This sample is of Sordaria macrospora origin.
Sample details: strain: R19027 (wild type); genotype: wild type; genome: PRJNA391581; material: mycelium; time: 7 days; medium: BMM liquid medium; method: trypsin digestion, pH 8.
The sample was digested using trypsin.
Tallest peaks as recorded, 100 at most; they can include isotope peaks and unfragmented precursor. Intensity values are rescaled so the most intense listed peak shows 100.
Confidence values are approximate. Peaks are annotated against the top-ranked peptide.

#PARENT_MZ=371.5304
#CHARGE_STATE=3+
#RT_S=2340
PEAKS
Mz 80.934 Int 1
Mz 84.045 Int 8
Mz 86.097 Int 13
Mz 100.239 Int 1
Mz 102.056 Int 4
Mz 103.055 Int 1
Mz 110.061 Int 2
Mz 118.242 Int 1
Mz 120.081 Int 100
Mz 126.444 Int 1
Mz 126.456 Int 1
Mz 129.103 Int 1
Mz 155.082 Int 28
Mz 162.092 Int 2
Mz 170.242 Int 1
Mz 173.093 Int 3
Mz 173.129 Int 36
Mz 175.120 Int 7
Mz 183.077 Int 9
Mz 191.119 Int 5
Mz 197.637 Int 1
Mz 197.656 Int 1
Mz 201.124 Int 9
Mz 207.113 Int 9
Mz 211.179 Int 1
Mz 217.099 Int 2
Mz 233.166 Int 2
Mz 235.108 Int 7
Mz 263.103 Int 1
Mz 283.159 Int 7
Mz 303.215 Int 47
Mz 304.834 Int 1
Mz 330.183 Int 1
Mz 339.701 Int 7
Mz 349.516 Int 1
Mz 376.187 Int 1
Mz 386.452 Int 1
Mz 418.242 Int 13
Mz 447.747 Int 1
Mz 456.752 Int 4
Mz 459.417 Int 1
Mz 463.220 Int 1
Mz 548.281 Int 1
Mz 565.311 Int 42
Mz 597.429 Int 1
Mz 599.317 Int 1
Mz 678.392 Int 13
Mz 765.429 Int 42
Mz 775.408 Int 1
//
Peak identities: immonium F 120.08, y2 303.22, y6 765.43, y4 565.31, int(SL-CO) 173.13, immonium L/I 86.10, y5 678.39, y3 418.24, b2-H2O 183.08, int(SL) 201.12, int(FS-CO) 207.11, immonium E-H2O 84.05, y5^2 339.70, y1 175.12, y4^2 283.16, int(FS) 235.11, y7^2 456.75, a1 102.06, a2 173.09, int(FS-H2O) 217.10, int(SLFD) 463.22, y7-H2O^2 447.75, int(FD) 263.10, int(LFD) 376.19
Sequences that fit:
#1 EAFSLFDKR [firm]
Elemental formula: C51H77N13O15 | Calculated monoisotopic mass: 1111.5662 Da | Precursor error: +2.8 ppm | Explained intensity: 88% | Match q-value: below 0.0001 | Protein: Calmodulin (SMACR_04743, A0A8S9A6H6) | Taxon: Sordaria macrospora | Order not shown by the fragments: E1-A2